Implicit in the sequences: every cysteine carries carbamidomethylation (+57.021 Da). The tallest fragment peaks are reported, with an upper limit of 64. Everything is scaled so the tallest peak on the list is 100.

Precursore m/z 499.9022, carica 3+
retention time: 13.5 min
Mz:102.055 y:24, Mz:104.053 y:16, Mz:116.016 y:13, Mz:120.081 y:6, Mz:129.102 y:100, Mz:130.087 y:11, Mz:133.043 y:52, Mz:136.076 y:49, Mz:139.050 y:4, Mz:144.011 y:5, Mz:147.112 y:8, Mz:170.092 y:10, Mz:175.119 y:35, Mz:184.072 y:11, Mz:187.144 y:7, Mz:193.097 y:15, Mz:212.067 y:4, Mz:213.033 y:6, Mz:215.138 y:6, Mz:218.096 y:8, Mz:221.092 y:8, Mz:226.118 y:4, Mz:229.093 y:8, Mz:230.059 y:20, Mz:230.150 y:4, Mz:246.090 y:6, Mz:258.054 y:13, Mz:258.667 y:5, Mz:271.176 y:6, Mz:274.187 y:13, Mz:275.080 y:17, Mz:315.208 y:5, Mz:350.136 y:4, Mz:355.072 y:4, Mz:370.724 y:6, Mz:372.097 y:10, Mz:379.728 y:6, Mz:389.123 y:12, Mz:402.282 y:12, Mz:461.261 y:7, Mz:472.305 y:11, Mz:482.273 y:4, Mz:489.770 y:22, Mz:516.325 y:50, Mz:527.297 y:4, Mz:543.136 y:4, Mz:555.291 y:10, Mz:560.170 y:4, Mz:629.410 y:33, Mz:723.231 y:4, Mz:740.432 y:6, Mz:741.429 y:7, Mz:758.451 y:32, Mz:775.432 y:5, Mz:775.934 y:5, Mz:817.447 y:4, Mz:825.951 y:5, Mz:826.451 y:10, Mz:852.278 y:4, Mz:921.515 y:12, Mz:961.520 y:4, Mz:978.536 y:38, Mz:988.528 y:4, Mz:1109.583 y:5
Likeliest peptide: CNNMGYEINKVR, high
Modified residues: only the fixed ones | Formula: C61H100N20O20S2 | Calculated mass: 1496.6864 Da | Precursor error: -1.1 ppm | Cleavages seen: 10 of 11 | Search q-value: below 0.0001 | Observed mass: 1496.685 Da
Fragment matches: 175.12 is y1, 274.19 is y2, 402.28 is y3, 516.33 is y4, 258.67 is y4²⁺, 629.41 is y5, 315.21 is y5²⁺, 758.45 is y6, 379.73 is y6²⁺, 921.52 is y7, 461.26 is y7²⁺, 978.54 is y8, 489.77 is y8²⁺, 1109.58 is y9, 555.29 is y9²⁺, 275.08 is b2, 389.12 is b3, 741.43 is y6-NH3, 370.72 is y6-H2O²⁺, 258.05 is b2-NH3, 372.10 is b3-NH3, 133.04 is a1, 193.10 is int(GY-CO), 218.10 is int(NM-CO), 221.09 is int(GY), 229.09 is int(NN), 246.09 is int(NM), 350.14 is int(GYE), 102.06 is imm(E), 104.05 is imm(M), 136.08 is imm(Y)

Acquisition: Protein cleavage by trypsin. Data acquired on Orbitrap Exploris 480.